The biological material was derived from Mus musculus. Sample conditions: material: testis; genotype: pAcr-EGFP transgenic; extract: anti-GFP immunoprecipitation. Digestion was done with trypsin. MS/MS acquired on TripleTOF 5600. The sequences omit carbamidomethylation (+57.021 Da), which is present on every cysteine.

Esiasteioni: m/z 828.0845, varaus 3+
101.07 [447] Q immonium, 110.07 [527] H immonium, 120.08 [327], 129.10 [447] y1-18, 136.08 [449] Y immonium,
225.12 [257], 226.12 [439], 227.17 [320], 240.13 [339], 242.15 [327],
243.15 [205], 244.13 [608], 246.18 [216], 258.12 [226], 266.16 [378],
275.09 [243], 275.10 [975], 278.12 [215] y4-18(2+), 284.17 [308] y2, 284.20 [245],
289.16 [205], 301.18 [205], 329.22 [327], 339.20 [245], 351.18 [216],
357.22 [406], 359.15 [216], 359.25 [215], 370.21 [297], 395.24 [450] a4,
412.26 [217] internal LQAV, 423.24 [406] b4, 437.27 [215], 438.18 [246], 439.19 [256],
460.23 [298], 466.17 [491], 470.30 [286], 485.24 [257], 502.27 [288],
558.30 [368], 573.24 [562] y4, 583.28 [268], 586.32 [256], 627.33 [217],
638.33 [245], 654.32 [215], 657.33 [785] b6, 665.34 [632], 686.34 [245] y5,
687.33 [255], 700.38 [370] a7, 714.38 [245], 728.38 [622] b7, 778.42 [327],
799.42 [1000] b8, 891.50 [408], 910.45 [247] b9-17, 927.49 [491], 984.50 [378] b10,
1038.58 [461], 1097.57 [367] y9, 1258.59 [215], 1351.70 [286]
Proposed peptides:
1. TALHYAAAQGCLQAVQLLCEHK: 0.90
Modified residues: only the fixed ones
Molecular formula: C107H172N32O32S2
Explained intensity: 35%
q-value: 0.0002
Protein match: Ankycorbin (Rai14, Q9EP71)
Taxon: Mus musculus
Precursor neutral mass: 2481.232 Da